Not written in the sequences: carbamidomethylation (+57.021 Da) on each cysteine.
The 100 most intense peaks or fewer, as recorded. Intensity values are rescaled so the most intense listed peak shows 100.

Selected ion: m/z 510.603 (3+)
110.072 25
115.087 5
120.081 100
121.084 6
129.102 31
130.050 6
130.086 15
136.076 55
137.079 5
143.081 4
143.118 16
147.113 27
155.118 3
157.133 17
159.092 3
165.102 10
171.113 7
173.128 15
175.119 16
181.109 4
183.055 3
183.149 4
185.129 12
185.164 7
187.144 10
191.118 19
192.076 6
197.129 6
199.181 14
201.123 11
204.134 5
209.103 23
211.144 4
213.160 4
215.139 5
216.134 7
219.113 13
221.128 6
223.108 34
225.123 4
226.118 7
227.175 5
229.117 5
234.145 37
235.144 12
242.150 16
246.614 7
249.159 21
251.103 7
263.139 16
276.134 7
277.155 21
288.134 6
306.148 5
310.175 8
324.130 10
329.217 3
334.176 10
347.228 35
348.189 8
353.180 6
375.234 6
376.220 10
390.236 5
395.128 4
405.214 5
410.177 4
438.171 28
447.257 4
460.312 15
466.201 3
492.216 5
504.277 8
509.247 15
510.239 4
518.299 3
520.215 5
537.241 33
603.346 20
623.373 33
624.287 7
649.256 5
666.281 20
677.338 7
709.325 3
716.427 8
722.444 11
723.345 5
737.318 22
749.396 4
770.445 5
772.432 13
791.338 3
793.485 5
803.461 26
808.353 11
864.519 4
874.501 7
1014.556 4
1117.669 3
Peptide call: AHDNVEAAVYILSK (99%)
Modifications: none | Formula: C68H108N18O22 | Matched intensity: 46% | Bond coverage: 12 of 13 | Source protein: Elongation factor Tu (LOC118266754, A0A2H1X2I4) | Neutral mass: 1528.787 Da | Residues the ladder does not order: A1-H2
Peak labels: {"147.113": "y(1)", "234.145": "y(2)", "347.228": "y(3)", "460.312": "y(4)", "623.373": "y(5)", "722.444": "y(6)", "793.485": "y(7)", "864.519": "y(8)", "209.103": "b(2)", "324.130": "b(3)", "438.171": "b(4)", "537.241": "b(5)", "666.281": "b(6)", "737.318": "b(7)", "808.353": "b(8)", "129.102": "y(1)-H2O", "130.086": "y(1)-NH3", "216.134": "y(2)-H2O", "329.217": "y(3)-H2O", "520.215": "b(5)-NH3", "649.256": "b(6)-NH3", "791.338": "b(8)-NH3", "181.109": "a(2)", "410.177": "a(4)", "509.247": "a(5)", "709.325": "a(7)", "242.150": "AAV internal", "334.176": "AVY internal", "376.220": "VYI internal", "390.236": "YIL internal", "405.214": "AAVY internal", "447.257": "AVYI internal", "466.201": "HDNV internal", "110.072": "imm. H", "136.076": "imm. Y", "137.079": "imm. Y isotope"}

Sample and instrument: Organisms in this study: Spodoptera frugiperda and Trichoplusia ni. Sample details: strain: Sf21; material: cells; extract: tryptic peptides, high pH reversed-phase prefractionated; method: MaxQuant Andromeda peak list, HCD FTMS. The proteins had been digested by trypsin. The peak lists were processed by MaxQuant, which moves fragments of known charge to their 1+ m/z.